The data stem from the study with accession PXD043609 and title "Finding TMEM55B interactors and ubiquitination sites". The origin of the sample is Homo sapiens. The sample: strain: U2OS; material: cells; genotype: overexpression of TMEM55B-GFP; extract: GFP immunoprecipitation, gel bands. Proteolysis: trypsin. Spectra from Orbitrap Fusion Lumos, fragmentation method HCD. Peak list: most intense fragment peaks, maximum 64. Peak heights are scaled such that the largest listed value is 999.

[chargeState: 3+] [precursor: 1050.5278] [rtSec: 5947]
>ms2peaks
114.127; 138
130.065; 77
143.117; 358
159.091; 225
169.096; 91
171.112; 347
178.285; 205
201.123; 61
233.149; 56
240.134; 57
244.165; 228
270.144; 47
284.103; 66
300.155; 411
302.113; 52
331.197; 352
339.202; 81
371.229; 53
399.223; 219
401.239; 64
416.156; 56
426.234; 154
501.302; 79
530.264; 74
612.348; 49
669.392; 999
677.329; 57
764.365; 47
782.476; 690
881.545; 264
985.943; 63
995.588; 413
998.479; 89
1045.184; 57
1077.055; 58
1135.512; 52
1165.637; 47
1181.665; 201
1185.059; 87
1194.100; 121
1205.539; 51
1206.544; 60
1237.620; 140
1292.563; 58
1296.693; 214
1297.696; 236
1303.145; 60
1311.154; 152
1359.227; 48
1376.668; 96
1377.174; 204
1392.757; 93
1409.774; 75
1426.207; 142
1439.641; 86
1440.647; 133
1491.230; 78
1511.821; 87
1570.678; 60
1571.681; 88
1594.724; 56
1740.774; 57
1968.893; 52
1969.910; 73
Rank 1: GIEVMFSPHPC(cam)PTWTLDWNVLPAAVSPK
Probability correct: 99%
Mods: carbamidomethylation on C11 | Formula: C146H217N35O39S2 | Matched intensity: 69% | Bond coverage: 17 of 27 | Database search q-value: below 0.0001 | Source protein: Glutathione S-transferase C-terminal domain-containing protein (GSTCD, Q8NEC7) | Precursor neutral mass: 3148.562 Da | Order not shown by the fragments: G1-I2, P8-H9, P10-T15, P22-A23, A24-V25, P27-K28
Fragment assignments: y(7) = 669.392; y(8) = 782.476; y(10) = 995.588; b(3) = 300.155; a(2) = 143.117; y(3) = 331.197; b(2) = 171.112; y(9) = 881.545; y(12) isotope = 1297.696; y(2) = 244.165; immonium W = 159.091; b(4) = 399.223; y(12) = 1296.693; y(11) = 1181.665; int. PAAVS = 426.234; y(13)-17 = 1392.757; int. PA = 169.096; b(9) = 998.479; int. PAAV = 339.202; y(5) = 501.302; y(13) = 1409.774; b(5) = 530.264; b(17) isotope = 1969.910; b(6) = 677.329; int. PAA = 240.134; b(15) = 1740.774; int. DWN = 416.156; a(4) = 371.229; int. DW = 302.113; b(17) = 1968.893; b(7) = 764.365